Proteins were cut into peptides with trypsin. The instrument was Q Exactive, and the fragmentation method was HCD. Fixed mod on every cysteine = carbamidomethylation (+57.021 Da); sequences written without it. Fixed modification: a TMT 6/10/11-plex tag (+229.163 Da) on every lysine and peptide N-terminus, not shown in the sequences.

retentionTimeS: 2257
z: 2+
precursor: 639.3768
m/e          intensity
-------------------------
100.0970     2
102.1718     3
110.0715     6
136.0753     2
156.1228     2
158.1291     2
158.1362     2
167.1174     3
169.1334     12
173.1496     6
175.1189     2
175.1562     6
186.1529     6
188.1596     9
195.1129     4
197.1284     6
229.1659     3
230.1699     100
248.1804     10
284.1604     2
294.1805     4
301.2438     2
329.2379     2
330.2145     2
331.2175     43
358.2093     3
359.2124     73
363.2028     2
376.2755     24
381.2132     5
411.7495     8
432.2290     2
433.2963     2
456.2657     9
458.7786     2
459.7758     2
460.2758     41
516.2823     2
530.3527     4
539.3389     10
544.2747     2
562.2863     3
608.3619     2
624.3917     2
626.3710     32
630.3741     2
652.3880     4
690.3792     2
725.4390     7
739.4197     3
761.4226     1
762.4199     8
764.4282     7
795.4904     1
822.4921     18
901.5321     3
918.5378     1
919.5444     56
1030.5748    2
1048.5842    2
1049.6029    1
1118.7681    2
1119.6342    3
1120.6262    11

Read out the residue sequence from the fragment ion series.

The neutral mass is 1276.739 Da for the 2+ precursor at m/z 639.3768.

Starting from water plus a proton (19.018), the y series reads from the C-terminus:
y1 376.2755: +357.2577 = K(+229.16)
y2 539.3389: +163.0634 = Y
y3 626.3710: +87.0321 = S
y4 725.4390: +99.0680 = V
y5 822.4921: +97.0531 = P
y6 919.5444: +97.0523 = P
The whole peptide (MH+) lies 358.20 above the last y ion, matching E with the terminal +229.16

b ions read from the N-terminal end; the starting point is a proton (1.007):
b1 359.2124: +358.2051 = E with the terminal +229.16
b2 456.2657: +97.0533 = P
b4 652.3880: +196.1223 = a gap consistent with P + V
b5 739.4197: +87.0317 = S
How far from the last b ion to MH+ minus water? 520.32 = a gap consistent with K(+229.16) + Y

So the match is EPPVSYK, and its mass works out to 1276.743 Da.

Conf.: very high, 99%
Annotated peaks: tag ion (230.1699), b1 (359.2124), y6 (919.5444), a1 (331.2175), y6++ (460.2758), y3 (626.3710), y1 (376.2755), y5 (822.4921), internal PV-CO (169.1334), y2 (539.3389), b2 (456.2657), y5++ (411.7495), y4 (725.4390), internal PV (197.1284), internal PPVS (381.2132), internal PPV (294.1805), internal PP (195.1129), b4 (652.3880), internal PP-CO (167.1174), y6-H2O (901.5321), b5 (739.4197), a4 (624.3917), internal PVS (284.1604), imm. Y (136.0753), parent-H2O++ (630.3741), y3-H2O (608.3619), internal PPVSY (544.2747)